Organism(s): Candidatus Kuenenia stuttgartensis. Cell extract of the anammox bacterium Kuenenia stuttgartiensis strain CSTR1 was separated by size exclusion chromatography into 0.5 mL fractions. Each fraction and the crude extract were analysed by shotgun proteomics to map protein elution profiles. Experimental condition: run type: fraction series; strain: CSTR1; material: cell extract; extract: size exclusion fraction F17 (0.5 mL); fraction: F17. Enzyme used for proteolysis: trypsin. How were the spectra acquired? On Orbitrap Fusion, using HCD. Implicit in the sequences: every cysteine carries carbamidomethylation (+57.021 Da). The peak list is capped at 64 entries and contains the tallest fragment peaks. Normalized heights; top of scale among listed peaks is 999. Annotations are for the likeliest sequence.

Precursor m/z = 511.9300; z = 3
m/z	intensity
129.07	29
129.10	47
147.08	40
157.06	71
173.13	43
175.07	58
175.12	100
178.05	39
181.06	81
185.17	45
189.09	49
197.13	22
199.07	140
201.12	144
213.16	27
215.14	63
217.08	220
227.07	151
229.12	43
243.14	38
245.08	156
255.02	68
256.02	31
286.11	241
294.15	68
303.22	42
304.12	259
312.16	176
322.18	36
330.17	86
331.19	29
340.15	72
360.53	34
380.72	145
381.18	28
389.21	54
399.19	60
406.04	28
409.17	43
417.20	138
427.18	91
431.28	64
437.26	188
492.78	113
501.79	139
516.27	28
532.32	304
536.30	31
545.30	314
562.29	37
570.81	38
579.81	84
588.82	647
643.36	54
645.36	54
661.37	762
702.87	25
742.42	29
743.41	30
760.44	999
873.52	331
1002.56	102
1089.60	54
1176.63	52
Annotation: y1 (175.12); y2 (303.22); y3 (431.28); y4 (532.32); y5 (661.37); y5++ (331.19); y6 (760.44); y6++ (380.72); y7 (873.52); y7++ (437.26); y8 (1002.56); y8++ (501.79); y9 (1089.60); y9++ (545.30); y10 (1176.63); y10++ (588.82); y11++ (645.36); y12++ (702.87); b2 (245.08); y5-H2O (643.36); y5-H2O++ (322.18); y6-H2O (742.42); y6-NH3 (743.41); y8-H2O++ (492.78); y9-H2O++ (536.30); y10-H2O++ (579.81); b2-H2O (227.07); b3-H2O (340.15); b4-H2O (427.18); a2 (217.08); a3 (330.17); internal SS-CO (147.08); internal SS-H2O (157.06); internal IS-CO (173.13); internal SS (175.07); internal IV-CO (185.17); internal IS (201.12); internal IV (213.16); internal EI-CO (215.14); internal DI (229.12); internal EI (243.14); internal SSE-H2O (286.11); internal SSE (304.12); internal ISSE (417.20)
Ranked matches:
1) EDISSEIVETQKR (secure)
Modified residues: none | Formula: C63H108N18O26 | Calculated monoisotopic mass: 1532.7682 Da | Error: -0.0 ppm | Explained intensity: 86% | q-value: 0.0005 | Organism: Kuenenia stuttgartiensis | Observed mass: 1532.768 Da